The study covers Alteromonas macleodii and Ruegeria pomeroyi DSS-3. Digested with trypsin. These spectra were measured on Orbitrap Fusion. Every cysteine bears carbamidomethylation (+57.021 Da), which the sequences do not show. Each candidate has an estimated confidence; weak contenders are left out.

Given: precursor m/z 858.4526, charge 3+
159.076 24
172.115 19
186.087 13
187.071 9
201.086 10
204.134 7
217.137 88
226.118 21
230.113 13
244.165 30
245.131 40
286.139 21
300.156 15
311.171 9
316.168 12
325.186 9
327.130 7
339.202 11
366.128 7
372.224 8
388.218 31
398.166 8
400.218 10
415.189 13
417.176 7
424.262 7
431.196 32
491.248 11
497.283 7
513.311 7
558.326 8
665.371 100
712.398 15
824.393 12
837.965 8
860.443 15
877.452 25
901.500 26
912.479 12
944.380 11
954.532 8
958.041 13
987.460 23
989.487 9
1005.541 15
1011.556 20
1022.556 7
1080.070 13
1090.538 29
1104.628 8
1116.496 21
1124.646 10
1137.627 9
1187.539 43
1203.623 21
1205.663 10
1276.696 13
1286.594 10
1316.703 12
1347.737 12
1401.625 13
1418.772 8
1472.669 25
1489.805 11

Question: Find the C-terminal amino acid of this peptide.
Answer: Arginine [R].

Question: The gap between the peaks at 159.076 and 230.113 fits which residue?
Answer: The step is 71.037; alanine (A) has residue mass 71.037 and matches it.

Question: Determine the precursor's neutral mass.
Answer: M = (m/z − 1.00728) × 3 = 2572.336 Da.

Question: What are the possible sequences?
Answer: SAANADELGAALAAAATVKPDPAPGPAR
Probability correct: 0.90
Alternatives: nothing close

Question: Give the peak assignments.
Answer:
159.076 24 b2
172.115 19 none
186.087 13 none
187.071 9 none
201.086 10 none
204.134 7 none
217.137 88 none
226.118 21 internal APG
230.113 13 b3
244.165 30 none
245.131 40 none
286.139 21 none
300.156 15 internal ELG
311.171 9 none
316.168 12 none
325.186 9 none
327.130 7 b4-NH3
339.202 11 none
366.128 7 none
372.224 8 none
388.218 31 none
398.166 8 b5-NH3
400.218 10 none
415.189 13 b5
417.176 7 none
424.262 7 none
431.196 32 none
491.248 11 none
497.283 7 y5
513.311 7 none
558.326 8 none
665.371 100 y7
712.398 15 none
824.393 12 none
837.965 8 none
860.443 15 none
877.452 25 y9
901.500 26 y20++
912.479 12 none
944.380 11 none
954.532 8 none
958.041 13 y21++
987.460 23 none
989.487 9 none
1005.541 15 y10
1011.556 20 none
1022.556 7 y22++
1080.070 13 y23++
1090.538 29 none
1104.628 8 none
1116.496 21 none
1124.646 10 none
1137.627 9 none
1187.539 43 none
1203.623 21 none
1205.663 10 y12
1276.696 13 y13
1286.594 10 none
1316.703 12 none
1347.737 12 y14
1401.625 13 none
1418.772 8 y15
1472.669 25 none
1489.805 11 y16
Looks chimeric with: SYDVEIGPGLIAEAGAR (2+, m/z 859.44): 366.128: b3, 954.532: y10, 1011.556: y11, 1124.646: y12